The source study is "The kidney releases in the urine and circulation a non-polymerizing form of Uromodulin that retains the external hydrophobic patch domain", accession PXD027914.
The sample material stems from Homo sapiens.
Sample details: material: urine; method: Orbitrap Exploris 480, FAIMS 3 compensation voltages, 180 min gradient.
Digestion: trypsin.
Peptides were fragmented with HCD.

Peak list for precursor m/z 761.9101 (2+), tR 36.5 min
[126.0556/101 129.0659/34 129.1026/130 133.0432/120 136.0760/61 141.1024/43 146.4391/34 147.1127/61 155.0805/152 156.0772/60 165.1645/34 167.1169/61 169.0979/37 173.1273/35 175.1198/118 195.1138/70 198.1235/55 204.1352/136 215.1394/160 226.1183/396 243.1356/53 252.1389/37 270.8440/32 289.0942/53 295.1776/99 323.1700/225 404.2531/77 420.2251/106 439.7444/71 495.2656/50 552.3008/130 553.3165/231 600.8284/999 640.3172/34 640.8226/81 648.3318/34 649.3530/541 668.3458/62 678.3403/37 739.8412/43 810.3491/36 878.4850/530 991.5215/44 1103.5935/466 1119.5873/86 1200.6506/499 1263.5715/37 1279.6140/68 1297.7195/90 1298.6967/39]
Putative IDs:
1. PGAPPPQPLDLQHR	near certain, 99%
Molecular formula: C68H107N21O19 | Monoisotopic mass: 1521.8052 Da | Share of listed intensity explained: 75% | Cleavages seen: 8 of 13 | From protein: Basement membrane-specific heparan sulfate proteoglycan core protein (HSPG2, P98160) | Position in protein: 4366-4379 | Organism: Homo sapiens | Neutral mass: 1521.806 Da
Peak identities: 129.0659: internal-GA, 141.1024: internal-AP-CO, 155.0805: b2, 167.1169: internal-PP-CO, 169.0979: internal-AP, 175.1198: y1, 195.1138: internal-PP, 198.1235: a3, 226.1183: b3, 295.1776: a4, 323.1700: b4, 420.2251: b5, 439.7444: y7++, 495.2656: y8-NH3++, 552.3008: y9++, 553.3165: y4, 600.8284: y10++, 648.3318: internal-PPQPLD, 649.3530: y11++, 668.3458: y5, 878.4850: y7, 1103.5935: y9, 1200.6506: y10, 1297.7195: y11